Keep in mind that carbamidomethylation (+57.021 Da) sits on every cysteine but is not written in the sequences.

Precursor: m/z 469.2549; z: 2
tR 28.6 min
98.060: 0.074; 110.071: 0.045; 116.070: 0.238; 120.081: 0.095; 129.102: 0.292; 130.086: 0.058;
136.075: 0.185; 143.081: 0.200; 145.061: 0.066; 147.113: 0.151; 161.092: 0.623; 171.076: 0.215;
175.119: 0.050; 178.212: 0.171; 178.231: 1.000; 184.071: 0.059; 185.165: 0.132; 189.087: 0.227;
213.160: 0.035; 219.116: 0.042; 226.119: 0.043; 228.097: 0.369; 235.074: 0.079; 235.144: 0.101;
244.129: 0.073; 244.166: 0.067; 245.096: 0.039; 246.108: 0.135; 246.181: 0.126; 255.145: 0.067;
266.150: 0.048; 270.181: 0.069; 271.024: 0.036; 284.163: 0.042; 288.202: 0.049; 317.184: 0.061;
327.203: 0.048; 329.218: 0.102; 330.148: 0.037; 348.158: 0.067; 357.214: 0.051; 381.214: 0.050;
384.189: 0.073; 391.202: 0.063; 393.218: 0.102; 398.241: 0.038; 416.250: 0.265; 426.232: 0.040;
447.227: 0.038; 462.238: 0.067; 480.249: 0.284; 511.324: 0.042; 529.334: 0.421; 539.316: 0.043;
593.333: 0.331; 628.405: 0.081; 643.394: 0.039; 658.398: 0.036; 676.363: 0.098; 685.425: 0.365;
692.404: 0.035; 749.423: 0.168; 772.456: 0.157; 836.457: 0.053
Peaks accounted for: 147.113 y1 +K, 246.181 y2 +V, 393.218 y3 +M[+15.9949], 480.249 y4 +S, 593.333 y5 +L, 692.404 y6 +V, 749.423 y7 +G, 836.457 y8 +S, 189.087 b2 +TS, 246.108 b3 +G, 129.102 y1-H2O, 130.086 y1-NH3, 329.218 y3-CH4SO, 416.250 y4-CH4SO, 462.238 y4-H2O, 529.334 y5-CH4SO, 628.405 y6-CH4SO, 685.425 y7-CH4SO, 772.456 y8-CH4SO, 171.076 b2-H2O, 228.097 b3-H2O, 161.092 a2, 226.119 int SGV-H2O, 244.129 int SGV, 270.181 int GVL, 330.148 int LSM[+15.9949]-H2O, 348.158 int LSM[+15.9949], 357.214 int SGVL, 447.227 int VLSM[+15.9949]
Assignment: TSGVLSM[+15.9949]VK
Confidence: 99%
Other possibilities: none close
Mods: oxidation on M7 | Formula: C39H72N10O14S | Precursor error: +0.2 ppm | Intensity explained: 59% | Cleavages seen: 8 of 8 | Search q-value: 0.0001 | Observed mass: 936.495 Da

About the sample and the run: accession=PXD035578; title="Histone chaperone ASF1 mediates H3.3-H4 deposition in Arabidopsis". Sample origin: Arabidopsis thaliana. Sample details: strain: Col-0; method: IP-MS, 140 min gradient, Orbitrap. enzyme=trypsin. For these spectra the fragmentation method was HCD.